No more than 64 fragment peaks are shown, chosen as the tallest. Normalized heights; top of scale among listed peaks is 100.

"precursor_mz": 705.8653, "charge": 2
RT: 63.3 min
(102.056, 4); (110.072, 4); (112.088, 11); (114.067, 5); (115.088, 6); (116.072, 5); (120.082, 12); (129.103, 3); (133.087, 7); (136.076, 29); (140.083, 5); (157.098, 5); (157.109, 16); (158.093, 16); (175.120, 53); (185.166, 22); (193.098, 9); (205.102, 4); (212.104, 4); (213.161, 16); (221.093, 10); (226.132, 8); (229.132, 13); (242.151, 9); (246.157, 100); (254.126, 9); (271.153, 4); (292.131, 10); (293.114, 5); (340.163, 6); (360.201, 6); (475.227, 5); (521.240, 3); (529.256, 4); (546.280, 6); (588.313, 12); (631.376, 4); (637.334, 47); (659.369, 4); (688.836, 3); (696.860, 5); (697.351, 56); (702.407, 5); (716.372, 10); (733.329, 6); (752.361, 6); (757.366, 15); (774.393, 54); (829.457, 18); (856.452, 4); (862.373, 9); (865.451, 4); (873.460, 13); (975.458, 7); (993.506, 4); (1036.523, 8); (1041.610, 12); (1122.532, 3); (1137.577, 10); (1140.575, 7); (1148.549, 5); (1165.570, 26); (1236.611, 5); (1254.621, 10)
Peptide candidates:
1. RNFQIDVYEAR (0.99)
Organism: Homo sapiens; Order taken from the database: none
Ion assignments: 175.12 (y1), 246.16 (y2), 637.33 (y5), 752.36 (y6), 865.45 (y7), 993.51 (y8), 1140.58 (y9), 1254.62 (y10), 271.15 (b2), 546.28 (b4), 659.37 (b5), 774.39 (b6), 873.46 (b7), 1036.52 (b8), 1165.57 (b9), 1236.61 (b10), 157.11 (y1-H2O), 158.09 (y1-NH3), 229.13 (y2-NH3), 521.24 (y4-NH3), 254.13 (b2-NH3), 529.26 (b4-NH3), 757.37 (b6-NH3), 1148.55 (b9-NH3), 1137.58 (a9), 696.86 (parent-H2O²⁺), 697.35 (parent-NH3²⁺), 242.15 (internal QI), 293.11 (internal YE), 102.06 (immonium E), 112.09 (immonium R-NH3), 120.08 (immonium F), 136.08 (immonium Y)

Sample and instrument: organism=Homo sapiens. Experimental condition: method: Q Exactive, LC-MS/MS. Digest: trypsin. Fragmentation was carried out by HCD.